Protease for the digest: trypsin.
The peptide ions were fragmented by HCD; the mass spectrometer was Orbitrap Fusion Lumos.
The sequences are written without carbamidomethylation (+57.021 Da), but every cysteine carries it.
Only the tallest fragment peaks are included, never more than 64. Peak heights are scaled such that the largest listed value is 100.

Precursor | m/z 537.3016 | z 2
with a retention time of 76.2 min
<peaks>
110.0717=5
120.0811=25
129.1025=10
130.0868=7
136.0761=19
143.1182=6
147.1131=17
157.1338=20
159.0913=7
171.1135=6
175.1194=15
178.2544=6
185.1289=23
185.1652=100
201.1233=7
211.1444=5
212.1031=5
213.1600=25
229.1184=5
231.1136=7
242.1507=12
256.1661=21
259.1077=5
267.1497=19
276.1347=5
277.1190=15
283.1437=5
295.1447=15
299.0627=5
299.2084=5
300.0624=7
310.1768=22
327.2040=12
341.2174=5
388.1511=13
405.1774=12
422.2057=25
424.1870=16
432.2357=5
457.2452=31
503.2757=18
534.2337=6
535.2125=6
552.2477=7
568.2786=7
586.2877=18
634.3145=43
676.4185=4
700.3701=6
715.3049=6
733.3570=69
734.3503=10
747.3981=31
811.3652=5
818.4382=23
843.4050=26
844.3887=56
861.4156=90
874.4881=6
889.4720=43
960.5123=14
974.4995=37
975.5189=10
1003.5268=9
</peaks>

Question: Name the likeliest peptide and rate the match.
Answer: {"LAAAIMAAWR": 0.99}

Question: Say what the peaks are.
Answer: 175.1194: y1, 432.2357: y3, 503.2757: y4, 634.3145: y5, 747.3981: y6, 818.4382: y7, 889.4720: y8, 960.5123: y9, 185.1289: b2, 256.1661: b3, 327.2040: b4, 157.1338: a2, 299.2084: a4, 159.0913: imm. W
Probable co-eluting peptide: VLQFEFYK (2+), giving 147.1131: y1, 213.1600: b2, 310.1768: y2, 341.2174: b3, 457.2452: y3, 586.2877: y4, 733.3570: y5, 861.4156: y6, 974.4995: y7